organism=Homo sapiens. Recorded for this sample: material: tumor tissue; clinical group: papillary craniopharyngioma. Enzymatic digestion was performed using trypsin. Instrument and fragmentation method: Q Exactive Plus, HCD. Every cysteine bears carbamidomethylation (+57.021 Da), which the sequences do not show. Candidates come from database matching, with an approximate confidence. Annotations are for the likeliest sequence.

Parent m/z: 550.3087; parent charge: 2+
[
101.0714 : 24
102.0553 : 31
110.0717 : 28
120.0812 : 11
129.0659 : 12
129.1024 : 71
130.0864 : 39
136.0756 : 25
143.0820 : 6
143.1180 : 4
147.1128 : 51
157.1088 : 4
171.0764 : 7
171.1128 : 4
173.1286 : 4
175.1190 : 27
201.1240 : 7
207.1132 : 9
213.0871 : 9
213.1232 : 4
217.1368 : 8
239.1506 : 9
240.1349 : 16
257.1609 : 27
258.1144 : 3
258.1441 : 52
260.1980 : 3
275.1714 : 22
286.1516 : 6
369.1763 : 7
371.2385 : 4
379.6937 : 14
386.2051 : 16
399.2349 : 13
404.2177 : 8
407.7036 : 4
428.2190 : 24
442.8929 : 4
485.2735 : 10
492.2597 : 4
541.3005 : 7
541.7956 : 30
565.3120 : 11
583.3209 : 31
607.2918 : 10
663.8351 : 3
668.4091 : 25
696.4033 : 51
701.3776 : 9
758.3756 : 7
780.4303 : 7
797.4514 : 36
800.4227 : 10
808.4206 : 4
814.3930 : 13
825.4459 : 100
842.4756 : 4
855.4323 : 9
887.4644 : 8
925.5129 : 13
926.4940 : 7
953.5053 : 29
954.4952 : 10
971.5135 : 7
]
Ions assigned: 147.1128 [y1], 275.1714 [y2], 404.2177 [y3], 701.3776 [y6], 286.1516 [b2], 399.2349 [b3], 583.3209 [b5], 696.4033 [b6], 825.4459 [b7], 953.5053 [b8], 129.1024 [y1-H2O], 130.0864 [y1-NH3], 257.1609 [y2-H2O], 258.1441 [y2-NH3], 386.2051 [y3-H2O], 240.1349 [b4-NH3++], 565.3120 [b5-H2O], 808.4206 [b7-NH3], 371.2385 [a3], 668.4091 [a6], 797.4514 [a7], 925.5129 [a8], 541.3005 [precursor-H2O++], 541.7956 [precursor-NH3++], 173.1286 [int SL-CO], 201.1240 [int SL], 101.0714 [imm Q], 102.0553 [imm E]
Likeliest peptide: RELPSLEQK, 0.99
PTMs: none | Explained intensity: 69% | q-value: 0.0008 | Source protein: Collagen alpha-3(VI) chain (COL6A3, P12111) | Taxon: Homo sapiens | Observed mass: 1098.603 Da